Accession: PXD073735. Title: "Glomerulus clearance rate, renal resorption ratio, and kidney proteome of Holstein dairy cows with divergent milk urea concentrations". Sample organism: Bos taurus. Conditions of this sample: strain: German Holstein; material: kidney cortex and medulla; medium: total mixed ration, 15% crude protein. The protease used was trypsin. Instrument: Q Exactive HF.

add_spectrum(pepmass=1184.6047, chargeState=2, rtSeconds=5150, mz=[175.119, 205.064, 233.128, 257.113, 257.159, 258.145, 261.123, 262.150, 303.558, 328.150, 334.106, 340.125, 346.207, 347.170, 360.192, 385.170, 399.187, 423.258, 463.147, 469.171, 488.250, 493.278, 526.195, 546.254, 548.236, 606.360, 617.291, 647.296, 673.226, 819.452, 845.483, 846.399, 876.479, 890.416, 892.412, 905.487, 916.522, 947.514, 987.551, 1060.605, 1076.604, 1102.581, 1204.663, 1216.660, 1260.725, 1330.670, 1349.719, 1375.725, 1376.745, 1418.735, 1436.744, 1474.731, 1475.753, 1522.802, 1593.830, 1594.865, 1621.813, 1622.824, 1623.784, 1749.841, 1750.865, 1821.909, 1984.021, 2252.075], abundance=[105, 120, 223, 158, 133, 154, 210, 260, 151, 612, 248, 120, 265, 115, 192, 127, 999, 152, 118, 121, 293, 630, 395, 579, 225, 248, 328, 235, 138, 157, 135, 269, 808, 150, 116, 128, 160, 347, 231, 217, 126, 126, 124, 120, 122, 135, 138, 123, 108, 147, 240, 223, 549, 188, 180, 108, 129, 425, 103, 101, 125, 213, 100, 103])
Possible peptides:
1) [+27.9949]-GTTPYVQAFDSLLAGPVAEYLK	0.80
Observed mass: 2367.195 Da
Fragment ions:
  347.170 internal-QAF
  360.192 internal-PYV
  385.170 b4
  423.258 y3
  488.250 internal-PYVQ
  548.236 b5
  647.296 b6
  819.452 y7
  846.399 b8
  876.479 y8
  947.514 y9
  1060.605 y10
  1260.725 y12
  1375.725 y13
  1474.731 b14-18
  1522.802 y14
  1593.830 y15
  1984.021 y18